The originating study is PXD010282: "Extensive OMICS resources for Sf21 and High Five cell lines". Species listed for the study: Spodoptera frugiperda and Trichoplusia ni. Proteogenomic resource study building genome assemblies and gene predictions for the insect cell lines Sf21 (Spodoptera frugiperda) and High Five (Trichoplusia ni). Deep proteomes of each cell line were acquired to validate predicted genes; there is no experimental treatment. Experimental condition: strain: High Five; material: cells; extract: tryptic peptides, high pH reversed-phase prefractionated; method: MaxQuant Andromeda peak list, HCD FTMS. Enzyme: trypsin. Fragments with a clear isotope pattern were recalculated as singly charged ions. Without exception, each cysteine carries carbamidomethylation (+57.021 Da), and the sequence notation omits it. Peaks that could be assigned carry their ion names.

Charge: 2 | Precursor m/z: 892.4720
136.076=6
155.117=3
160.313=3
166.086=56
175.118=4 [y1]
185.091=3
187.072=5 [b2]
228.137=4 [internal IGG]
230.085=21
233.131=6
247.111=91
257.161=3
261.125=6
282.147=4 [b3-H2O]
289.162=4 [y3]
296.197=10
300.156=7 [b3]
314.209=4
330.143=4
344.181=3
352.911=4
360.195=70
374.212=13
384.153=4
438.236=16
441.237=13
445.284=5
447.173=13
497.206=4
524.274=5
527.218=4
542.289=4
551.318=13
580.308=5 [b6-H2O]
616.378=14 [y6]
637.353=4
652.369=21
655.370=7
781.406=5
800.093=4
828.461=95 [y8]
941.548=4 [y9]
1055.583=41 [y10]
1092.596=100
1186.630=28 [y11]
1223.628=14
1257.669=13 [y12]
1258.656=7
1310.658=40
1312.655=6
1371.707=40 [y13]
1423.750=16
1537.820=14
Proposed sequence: EGLINAMNIPDLTIGGR
Confidence in the match: very strong, 99%
Molecular formula: C76H130N22O25S | Precursor mass error: -0.2 ppm | Bonds covered: 11 of 16 | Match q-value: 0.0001 | Observed mass: 1782.929 Da | Order taken from the database: E1-G2, P10-D11, L12-I14